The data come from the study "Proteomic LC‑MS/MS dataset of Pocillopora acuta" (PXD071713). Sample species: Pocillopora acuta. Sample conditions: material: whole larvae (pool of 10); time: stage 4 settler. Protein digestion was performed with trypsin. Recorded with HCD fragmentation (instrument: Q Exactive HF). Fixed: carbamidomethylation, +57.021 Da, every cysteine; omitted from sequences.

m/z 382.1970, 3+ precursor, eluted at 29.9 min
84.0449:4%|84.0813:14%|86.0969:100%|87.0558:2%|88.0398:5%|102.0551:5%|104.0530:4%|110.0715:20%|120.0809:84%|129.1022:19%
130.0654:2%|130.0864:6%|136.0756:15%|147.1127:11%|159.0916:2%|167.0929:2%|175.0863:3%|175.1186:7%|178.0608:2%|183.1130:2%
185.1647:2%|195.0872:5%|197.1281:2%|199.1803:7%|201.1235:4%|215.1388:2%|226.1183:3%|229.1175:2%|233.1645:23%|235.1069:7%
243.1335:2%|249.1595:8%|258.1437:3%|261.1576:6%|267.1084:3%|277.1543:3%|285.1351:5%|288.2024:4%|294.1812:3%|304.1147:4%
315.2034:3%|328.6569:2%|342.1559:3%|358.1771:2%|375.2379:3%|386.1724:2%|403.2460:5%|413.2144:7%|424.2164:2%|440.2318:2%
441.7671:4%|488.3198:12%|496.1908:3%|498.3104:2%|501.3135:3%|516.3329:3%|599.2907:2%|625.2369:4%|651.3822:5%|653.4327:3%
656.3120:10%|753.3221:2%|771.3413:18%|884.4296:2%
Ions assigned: 84.0449 = Imm-E-H2O, 84.0813 = Imm-K-NH3, 86.0969 = Imm-L/I, 88.0398 = Imm-D, 102.0551 = Imm-E, 110.0715 = Imm-H, 120.0809 = Imm-F, 129.1022 = y1-H2O, 130.0864 = y1-NH3, 147.1127 = y1, 159.0916 = Imm-W, 201.1235 = internal-ID-CO, 229.1175 = internal-ID, 233.1645 = a2, 258.1437 = y2-H2O, 261.1576 = b2, 267.1084 = internal-HE, 328.6569 = y5^2+, 386.1724 = y6^2+, 413.2144 = y3, 496.1908 = internal-DGWH, 599.2907 = y4, 656.3120 = y5, 753.3221 = y6-H2O, 771.3413 = y6, 884.4296 = y7
Suggested sequence: FIIDGWHEK
Confidence in the match: 99%
Runners-up: nothing close
Chemical formula: C55H77N13O14; Precursor mass error: -1.9 ppm; Bond coverage: 6 of 8; Order not shown by the fragments: F1-I2, H7-E8